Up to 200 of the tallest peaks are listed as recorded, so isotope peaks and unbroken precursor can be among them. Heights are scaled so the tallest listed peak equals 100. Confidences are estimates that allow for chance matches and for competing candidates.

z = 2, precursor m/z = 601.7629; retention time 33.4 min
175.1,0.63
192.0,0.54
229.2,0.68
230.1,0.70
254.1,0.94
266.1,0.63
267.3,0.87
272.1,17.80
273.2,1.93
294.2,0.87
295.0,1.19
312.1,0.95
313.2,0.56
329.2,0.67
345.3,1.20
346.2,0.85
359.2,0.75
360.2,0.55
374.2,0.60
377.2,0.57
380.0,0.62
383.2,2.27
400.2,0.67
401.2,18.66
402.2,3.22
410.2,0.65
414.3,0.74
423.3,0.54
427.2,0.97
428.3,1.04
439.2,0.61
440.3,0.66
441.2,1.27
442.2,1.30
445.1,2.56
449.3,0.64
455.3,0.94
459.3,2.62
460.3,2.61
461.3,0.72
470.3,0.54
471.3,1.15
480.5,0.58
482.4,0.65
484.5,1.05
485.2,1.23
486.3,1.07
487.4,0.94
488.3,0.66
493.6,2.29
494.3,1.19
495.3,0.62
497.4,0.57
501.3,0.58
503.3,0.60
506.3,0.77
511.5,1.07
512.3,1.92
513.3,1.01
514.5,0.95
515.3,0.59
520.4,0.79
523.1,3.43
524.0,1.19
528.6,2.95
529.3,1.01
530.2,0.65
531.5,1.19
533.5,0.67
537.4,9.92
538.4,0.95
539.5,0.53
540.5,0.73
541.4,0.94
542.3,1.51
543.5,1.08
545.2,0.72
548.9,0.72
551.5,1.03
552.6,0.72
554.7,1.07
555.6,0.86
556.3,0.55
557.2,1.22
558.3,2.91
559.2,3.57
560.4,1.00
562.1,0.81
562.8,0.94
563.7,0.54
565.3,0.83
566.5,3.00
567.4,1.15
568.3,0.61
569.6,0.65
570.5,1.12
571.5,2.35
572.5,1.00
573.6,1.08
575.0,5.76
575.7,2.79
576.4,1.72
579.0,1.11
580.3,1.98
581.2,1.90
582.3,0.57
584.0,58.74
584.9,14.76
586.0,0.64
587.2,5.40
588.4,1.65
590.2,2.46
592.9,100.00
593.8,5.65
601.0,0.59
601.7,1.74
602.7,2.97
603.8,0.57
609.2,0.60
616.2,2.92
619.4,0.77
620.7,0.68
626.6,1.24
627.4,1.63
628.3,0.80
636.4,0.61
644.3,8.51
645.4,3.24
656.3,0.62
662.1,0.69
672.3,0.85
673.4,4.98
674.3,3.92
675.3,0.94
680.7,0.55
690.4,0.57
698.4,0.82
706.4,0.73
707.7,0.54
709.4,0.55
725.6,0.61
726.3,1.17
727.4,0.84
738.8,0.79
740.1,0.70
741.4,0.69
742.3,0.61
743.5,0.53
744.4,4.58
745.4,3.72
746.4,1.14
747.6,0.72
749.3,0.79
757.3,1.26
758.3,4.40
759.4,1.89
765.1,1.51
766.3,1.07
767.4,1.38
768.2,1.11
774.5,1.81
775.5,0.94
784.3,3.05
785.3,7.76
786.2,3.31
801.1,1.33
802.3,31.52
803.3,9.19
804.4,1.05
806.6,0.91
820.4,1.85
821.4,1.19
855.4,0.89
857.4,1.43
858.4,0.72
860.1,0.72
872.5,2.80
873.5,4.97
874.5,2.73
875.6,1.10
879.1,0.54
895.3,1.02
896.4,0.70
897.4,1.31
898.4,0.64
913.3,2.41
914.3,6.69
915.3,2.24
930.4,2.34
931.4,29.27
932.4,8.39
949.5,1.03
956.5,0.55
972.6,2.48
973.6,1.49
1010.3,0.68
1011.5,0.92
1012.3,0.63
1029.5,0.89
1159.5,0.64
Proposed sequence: [Acetyl]-SSNNNGWEPR 0.99
Modifications: acetylation on the N-terminus | Explained intensity: 51% | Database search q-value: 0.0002 | Precursor neutral mass: 1201.511 Da
Peak labels: 272.1 y2; 383.2 y3-H2O; 401.2 y3; 402.2 y3 isotope; 445.1 b4; 537.4 y9++; 559.2 b5; 587.2 y4; 588.4 y4 isotope; 592.9 p-H2O++; 616.2 b6; 644.3 y5; 645.4 y5 isotope; 758.3 y6; 759.4 y6 isotope; 784.3 b7-H2O; 785.3 b7-NH3; 786.2 b7-NH3 isotope; 802.3 b7; 803.3 b7 isotope; 872.5 y7; 913.3 b8-H2O; 914.3 b8-NH3; 915.3 b8-NH3 isotope; 931.4 b8; 932.4 b8 isotope

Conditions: organism=Haloferax volcanii. Recorded for this sample: strain: H66; genotype: wild type; material: cells; extract: cytosolic fraction; medium: Hv-Ca medium with uracil; time: exponential phase (OD650 0.6-0.74). Cleavage enzyme: trypsin. Instrument: LTQ Orbitrap Velos; fragmentation: CID. Fragments were measured at unit resolution, so match them within 0.5 m/z.